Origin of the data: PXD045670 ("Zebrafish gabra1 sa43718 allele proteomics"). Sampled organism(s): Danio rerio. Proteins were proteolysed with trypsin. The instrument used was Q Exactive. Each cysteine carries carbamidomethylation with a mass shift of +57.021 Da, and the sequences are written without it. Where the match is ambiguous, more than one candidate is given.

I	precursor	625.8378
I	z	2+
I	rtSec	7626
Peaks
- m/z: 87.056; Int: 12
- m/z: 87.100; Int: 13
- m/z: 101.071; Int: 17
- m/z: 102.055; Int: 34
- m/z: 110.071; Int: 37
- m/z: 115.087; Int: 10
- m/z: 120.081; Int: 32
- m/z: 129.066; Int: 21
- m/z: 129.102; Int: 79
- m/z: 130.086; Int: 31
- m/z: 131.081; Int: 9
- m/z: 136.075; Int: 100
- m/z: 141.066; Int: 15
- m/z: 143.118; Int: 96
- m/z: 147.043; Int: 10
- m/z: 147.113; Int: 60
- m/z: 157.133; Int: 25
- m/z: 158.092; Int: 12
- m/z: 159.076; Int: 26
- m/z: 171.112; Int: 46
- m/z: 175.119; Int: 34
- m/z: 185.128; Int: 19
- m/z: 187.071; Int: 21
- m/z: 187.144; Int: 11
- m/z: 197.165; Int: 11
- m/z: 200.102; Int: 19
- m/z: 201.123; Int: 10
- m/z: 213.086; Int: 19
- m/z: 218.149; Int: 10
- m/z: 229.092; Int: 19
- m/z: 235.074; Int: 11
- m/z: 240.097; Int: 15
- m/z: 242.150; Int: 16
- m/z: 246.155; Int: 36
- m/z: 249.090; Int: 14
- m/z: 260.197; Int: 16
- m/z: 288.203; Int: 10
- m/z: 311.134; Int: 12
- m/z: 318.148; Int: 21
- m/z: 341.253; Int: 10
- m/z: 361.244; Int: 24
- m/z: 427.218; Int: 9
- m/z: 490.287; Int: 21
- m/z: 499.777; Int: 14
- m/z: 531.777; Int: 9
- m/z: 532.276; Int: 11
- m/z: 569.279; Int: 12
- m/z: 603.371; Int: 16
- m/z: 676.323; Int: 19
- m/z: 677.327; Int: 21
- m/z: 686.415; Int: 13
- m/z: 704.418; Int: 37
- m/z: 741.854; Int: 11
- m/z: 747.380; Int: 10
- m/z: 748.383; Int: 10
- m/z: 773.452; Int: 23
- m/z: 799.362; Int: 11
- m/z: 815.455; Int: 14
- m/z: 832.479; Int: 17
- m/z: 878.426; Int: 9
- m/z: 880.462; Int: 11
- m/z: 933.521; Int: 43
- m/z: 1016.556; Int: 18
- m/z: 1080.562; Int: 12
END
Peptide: GIM[+15.9949]TQTLETIK
How sure: near certain, 99%
Mods: oxidation on M3; Molecular formula: C53H95N13O19S; Precursor error: +1.8 ppm; Bond coverage: 9 of 10; Species: Danio rerio; Measured neutral mass: 1249.661 Da; Residues whose order the peaks leave open: G1-I2
Marked peaks: 101.071: immonium Q, 102.055: immonium E, 129.102: y1-18, 130.086: y1-17, 143.118: a2, 147.113: y1, 171.112: b2, 260.197: y2, 318.148: b3, 361.244: y3, 490.287: y4, 531.777: y9-18^2, 532.276: y9-17^2, 603.371: y5, 686.415: y6-18, 704.418: y6, 815.455: y7-17, 832.479: y7, 933.521: y8, 1016.556: y9-64, 1080.562: y9